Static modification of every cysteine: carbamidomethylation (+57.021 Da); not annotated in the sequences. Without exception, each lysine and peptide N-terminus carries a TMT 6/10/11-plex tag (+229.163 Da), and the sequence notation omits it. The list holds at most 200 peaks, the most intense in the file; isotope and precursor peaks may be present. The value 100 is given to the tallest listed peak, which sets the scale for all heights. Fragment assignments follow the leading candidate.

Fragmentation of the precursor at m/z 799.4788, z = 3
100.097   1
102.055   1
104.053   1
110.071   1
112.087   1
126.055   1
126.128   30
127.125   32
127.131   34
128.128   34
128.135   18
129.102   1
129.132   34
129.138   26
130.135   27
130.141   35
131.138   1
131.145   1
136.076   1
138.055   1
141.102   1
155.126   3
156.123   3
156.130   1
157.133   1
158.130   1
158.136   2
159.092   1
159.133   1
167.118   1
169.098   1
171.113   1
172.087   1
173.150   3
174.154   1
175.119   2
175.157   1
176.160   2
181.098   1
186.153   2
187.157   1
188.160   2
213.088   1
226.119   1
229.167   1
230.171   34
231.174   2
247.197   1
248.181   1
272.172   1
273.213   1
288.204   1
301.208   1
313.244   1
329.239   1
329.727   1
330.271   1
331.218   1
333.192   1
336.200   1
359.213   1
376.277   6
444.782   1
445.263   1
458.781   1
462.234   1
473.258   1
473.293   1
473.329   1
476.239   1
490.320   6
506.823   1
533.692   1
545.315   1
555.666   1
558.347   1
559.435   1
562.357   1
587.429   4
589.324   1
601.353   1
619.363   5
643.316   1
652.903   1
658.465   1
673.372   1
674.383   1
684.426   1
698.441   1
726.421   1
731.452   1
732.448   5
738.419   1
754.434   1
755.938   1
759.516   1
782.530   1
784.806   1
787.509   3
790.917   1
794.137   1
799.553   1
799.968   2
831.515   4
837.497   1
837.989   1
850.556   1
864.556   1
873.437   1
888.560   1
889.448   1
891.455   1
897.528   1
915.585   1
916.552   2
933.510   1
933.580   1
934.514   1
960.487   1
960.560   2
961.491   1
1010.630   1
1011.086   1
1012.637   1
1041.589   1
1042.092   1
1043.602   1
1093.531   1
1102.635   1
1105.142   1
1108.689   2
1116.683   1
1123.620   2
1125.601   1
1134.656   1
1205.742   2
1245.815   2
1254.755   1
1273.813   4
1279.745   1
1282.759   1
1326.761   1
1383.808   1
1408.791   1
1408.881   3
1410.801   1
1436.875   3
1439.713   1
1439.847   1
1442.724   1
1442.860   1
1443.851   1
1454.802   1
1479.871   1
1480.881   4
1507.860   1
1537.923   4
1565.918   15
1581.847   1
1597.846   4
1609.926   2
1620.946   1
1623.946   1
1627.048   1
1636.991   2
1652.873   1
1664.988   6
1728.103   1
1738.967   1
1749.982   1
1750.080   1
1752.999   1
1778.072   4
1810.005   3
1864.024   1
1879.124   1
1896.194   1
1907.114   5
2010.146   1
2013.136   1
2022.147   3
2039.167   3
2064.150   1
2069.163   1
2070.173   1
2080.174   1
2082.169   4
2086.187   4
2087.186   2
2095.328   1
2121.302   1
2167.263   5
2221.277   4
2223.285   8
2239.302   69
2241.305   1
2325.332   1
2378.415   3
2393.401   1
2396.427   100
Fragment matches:
* 102.055 = imm E
* 126.128 = reporter
* 127.125 = reporter
* 127.131 = reporter
* 128.128 = reporter
* 128.135 = reporter
* 129.132 = reporter
* 129.138 = reporter
* 130.135 = reporter
* 130.141 = reporter
* 131.138 = reporter
* 131.145 = reporter
* 136.076 = imm Y
* 230.171 = tag ion
* 231.174 = tag ion M+1
* 376.277 = y1+
* 458.781 = b4++
* 473.293 = y2-NH3+
* 490.320 = y2+
* 559.435 = a1+
* 587.429 = b1+
* 601.353 = y3-H2O+
* 619.363 = y3+
* 658.465 = b2+
* 732.448 = y4+
* 759.516 = a3+
* 787.509 = b3+
* 831.515 = y5+
* 888.560 = a4+
* 916.552 = b4+
* 960.560 = y6+
* 1011.086 = b11++
* 1123.620 = y7+
* 1245.815 = a5+
* 1273.813 = b5+
* 1408.881 = a6+
* 1436.875 = b6+
* 1480.881 = y8+
* 1537.923 = a7+
* 1565.918 = b7+
* 1609.926 = y9+
* 1636.991 = a8+
* 1664.988 = b8+
* 1738.967 = y10+
* 1750.080 = a9+
* 1778.072 = b9+
* 1810.005 = y11+
* 1879.124 = a10+
* 1907.114 = b10+
* 2396.427 = precursor+
Top hit: KAEEKYEVLENK
ID confidence: confident
Mods: only the fixed ones
Elemental formula: C97[13C]16H186N20[15N]4O31
Cleavages seen: 11 of 11
Protein match: Structural maintenance of chromosomes protein 2 (SMC2, O95347)
Position in protein: 768-779
Organism: Homo sapiens
Precursor neutral mass: 2395.415 Da

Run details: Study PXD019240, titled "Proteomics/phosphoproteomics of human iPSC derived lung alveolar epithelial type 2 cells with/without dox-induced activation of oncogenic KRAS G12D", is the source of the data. This sample is of Homo sapiens origin. Sample details: strain: iPSC line with NKX2-1 GFP and SFTPC tdTomato reporters; material: iPSC-derived alveolar epithelial type 2 cells; genotype: doxycycline-inducible KRAS G12D in AAVS1; extract: whole proteome; tmt mix: doxycycline vs vehicle. The proteins had been digested by trypsin. Analysis was carried out on Q Exactive HF-X. These are deconvoluted peaks, so an ion of higher charge, the precursor included, can appear at its 1+ m/z.